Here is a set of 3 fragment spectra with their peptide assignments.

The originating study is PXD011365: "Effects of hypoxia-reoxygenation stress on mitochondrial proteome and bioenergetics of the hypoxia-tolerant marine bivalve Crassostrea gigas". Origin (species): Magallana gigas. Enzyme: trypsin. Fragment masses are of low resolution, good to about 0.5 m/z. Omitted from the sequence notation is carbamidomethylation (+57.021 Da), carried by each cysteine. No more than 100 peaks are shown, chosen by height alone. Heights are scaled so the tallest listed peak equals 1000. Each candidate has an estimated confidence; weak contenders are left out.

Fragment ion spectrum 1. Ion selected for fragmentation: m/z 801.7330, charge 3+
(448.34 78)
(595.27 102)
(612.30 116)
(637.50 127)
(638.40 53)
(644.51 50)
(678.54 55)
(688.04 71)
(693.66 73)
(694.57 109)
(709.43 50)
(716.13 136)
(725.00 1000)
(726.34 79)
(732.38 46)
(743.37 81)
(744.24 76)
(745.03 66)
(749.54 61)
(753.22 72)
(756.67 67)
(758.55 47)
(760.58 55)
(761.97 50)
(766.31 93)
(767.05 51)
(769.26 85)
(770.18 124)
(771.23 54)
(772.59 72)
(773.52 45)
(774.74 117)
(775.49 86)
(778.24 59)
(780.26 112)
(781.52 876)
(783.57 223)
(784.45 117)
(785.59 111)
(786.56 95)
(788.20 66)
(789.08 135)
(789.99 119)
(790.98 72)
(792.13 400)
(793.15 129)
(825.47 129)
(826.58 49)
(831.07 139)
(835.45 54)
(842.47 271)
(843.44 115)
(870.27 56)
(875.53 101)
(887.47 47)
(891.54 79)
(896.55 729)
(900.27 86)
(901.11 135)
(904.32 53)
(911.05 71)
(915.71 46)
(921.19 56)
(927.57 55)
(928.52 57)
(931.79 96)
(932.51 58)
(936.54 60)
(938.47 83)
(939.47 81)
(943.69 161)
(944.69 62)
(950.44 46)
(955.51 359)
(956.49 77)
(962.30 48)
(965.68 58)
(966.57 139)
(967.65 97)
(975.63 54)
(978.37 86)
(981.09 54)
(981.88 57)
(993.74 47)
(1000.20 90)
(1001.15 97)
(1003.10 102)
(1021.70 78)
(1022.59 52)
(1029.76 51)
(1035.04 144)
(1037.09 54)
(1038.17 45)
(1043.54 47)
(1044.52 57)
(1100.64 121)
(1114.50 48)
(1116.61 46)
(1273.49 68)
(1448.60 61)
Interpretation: NANVAAAMVLPGCQDTGTAIIMGK, very likely, 90%
Modifications: only the fixed ones
Formula: C100H171N29O33S3
Precursor mass error: +0.6 ppm
Bond coverage: 9 of 23
Order not shown by the fragments: N1-V4, P11-D15, T16-I20, M22-K24
Ions assigned: 448.34: y4, 891.54: y9, 1448.60: y14, 725.00: y14++, 781.52: y15++, 831.07: y16++, 896.55: y17++, 931.79: y18++, 1003.10: y20++, 612.30: b7, 743.37: b8, 842.47: b9, 955.51: b10, 978.37: b20++, 1035.04: b21++, 1116.61: y11-H2O, 595.27: b7-NH3, 726.34: b8-NH3, 825.47: b9-NH3, 938.47: b10-NH3, 1100.64: b22++ or y22-H2O++, 826.58: b9-NH3 M+1, 843.44: b9 M+1, 956.49: b10 M+1

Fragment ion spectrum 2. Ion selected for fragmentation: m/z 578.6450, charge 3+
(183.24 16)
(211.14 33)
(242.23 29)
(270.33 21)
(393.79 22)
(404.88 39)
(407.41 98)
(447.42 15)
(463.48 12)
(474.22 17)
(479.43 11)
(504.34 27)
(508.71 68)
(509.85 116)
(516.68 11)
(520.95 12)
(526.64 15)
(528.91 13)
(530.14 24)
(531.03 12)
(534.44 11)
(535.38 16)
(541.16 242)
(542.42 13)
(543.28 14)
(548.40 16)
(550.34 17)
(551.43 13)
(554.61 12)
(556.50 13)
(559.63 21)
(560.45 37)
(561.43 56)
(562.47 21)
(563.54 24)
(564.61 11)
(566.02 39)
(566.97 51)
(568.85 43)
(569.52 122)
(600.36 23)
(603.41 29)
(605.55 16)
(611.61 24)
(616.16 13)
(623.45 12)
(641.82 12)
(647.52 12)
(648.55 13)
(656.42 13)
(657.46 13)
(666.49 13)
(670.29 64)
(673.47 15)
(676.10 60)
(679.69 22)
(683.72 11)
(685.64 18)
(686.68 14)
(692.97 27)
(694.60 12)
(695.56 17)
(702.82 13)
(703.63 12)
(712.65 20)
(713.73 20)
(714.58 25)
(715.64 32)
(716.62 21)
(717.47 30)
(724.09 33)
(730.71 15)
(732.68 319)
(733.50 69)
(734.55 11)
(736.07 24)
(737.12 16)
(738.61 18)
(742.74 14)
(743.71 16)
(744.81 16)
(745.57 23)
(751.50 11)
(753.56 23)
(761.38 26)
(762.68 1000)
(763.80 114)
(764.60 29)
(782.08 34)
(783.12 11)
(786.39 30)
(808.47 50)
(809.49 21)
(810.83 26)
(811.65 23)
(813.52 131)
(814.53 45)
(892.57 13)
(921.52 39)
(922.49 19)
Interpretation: LPPGPWCIPLVGHYK, near certain, 99%
Modifications: only the fixed ones
Formula: C84H124N20O18S
Precursor mass error: +0.5 ppm
Bond coverage: 7 of 14
Order not shown by the fragments: P3-C7, G12-K15
Ions assigned: 504.34: y4, 603.41: y5, 813.52: y7, 407.41: y7++, 762.68: y13++, 541.16: y14+++, 211.14: b2, 808.47: b7, 921.52: b8, 509.85: b9++, 809.49: b7 M+1, 814.53: y7 M+1, 922.49: b8 M+1

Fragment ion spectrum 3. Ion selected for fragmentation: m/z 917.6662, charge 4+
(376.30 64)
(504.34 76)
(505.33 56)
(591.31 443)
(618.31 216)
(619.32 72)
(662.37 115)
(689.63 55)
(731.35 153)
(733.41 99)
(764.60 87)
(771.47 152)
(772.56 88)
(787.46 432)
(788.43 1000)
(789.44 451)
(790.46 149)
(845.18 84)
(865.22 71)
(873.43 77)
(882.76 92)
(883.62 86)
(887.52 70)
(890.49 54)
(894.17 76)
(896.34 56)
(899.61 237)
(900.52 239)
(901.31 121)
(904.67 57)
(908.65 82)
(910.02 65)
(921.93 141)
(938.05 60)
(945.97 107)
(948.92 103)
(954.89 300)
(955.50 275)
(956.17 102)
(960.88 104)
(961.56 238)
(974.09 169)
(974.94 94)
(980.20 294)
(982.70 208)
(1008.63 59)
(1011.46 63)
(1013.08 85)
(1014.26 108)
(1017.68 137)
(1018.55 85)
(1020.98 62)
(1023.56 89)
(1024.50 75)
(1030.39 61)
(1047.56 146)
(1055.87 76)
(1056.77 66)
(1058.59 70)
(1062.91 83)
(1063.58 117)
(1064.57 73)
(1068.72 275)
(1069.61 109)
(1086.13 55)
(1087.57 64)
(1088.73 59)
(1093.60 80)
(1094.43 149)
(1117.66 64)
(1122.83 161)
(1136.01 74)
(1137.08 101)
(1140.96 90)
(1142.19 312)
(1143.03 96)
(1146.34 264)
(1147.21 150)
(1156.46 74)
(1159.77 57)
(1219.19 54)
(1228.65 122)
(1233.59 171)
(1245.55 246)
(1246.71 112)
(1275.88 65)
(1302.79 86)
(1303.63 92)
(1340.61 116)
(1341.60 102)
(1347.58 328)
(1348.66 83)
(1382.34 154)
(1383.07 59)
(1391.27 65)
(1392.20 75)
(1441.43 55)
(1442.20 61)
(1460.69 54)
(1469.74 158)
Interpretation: DEGYYNVELDGHTDPNKDIDPYETVGINNSAGR, near certain, 99%
Modifications: none
Formula: C156H231N43O60
Precursor mass error: +0.3 ppm
Bond coverage: 10 of 32
Order not shown by the fragments: D1-E2, G3-Y4, N6-D20, P21-Y22, E23-T24, N29-R33
Ions assigned: 504.34: y5, 618.31: y6, 731.35: y7, 788.43: y8, 887.52: y9, 1117.66: y11, 1014.26: y28+++, 1068.72: y29+++, 1142.19: y31+++, 764.60: b20+++, 1391.27: b24++, 1017.68: b27+++, 771.47: y8-NH3, 1137.08: b20-H2O++, 1382.34: b24-H2O++, 1122.83: b30+++ or y30+++, 1146.34: b20++ or b31+++, 1340.61: b23++ or y25-H2O++, 619.32: y6 M+1, 772.56: y8-NH3 M+1, 789.44: y8 M+1